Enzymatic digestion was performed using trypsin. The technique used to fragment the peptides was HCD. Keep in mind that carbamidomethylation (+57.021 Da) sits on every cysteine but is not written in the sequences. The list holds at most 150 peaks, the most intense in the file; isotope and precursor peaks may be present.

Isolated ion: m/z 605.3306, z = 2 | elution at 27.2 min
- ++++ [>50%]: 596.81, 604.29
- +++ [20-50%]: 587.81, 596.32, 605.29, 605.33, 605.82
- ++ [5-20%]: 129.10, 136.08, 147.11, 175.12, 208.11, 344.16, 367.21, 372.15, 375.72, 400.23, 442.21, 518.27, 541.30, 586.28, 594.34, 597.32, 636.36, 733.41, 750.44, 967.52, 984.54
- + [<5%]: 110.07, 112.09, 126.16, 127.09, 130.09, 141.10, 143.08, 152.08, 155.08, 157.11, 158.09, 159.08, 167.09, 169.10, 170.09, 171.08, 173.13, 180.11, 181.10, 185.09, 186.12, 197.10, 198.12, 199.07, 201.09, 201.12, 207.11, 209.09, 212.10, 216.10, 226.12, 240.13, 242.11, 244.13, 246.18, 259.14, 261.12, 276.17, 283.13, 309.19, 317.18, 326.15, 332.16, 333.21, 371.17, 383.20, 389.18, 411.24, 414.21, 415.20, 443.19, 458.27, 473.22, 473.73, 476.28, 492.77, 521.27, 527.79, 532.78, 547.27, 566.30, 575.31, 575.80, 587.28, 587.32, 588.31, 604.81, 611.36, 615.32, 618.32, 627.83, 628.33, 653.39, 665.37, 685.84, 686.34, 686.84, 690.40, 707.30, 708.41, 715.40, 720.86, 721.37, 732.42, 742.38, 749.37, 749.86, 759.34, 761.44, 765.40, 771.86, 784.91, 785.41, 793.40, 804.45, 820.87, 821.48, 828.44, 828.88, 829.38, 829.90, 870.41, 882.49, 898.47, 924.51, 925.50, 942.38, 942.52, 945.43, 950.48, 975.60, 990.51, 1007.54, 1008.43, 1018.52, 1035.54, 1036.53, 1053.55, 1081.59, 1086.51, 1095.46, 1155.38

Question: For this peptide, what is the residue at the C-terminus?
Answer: Arginine, i.e. R.

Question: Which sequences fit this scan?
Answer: {"QPYAPPRPGAR": "very strong"}

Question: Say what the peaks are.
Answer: 596.81 precursor-17^2, 596.32 precursor-18^2, 733.41 y7-17, 175.12 y1, 136.08 immonium Y, 541.30 y10^2, 208.11 b2-18, 750.44 y7, 367.21 y7-17^2, 400.23 y4, 984.54 y9, 597.32 precursor-17^2 M+1, 372.15 b3-17, 518.27 b10^2, 375.72 y7^2, 636.36 y6-17, 967.52 y9-17, 442.21 b4-18, 209.09 b2-17, 371.17 b3-18, 804.45 y8-17, 821.48 y8, 127.09 PG-28 internal, 492.77 y9^2, 389.18 b3, 1035.54 b10, 158.09 y1-17, 169.10 AP internal, 411.24 y8^2, 1007.54 a10, 112.09 immonium R-17, 443.19 b4-17, 226.12 b2, 141.10 AP-28 internal, 157.11 y1-18, 261.12 PY internal, 383.20 y4-17, 198.12 a2, 532.78 y10-17^2, 155.08 PG internal, 653.39 y6, 793.40 b7-17, 332.16 PYA internal, 1018.52 b10-17, 1081.59 y10

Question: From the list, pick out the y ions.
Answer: y1, y4, y6, y7, y8, y9 and y10.

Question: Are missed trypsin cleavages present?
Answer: No.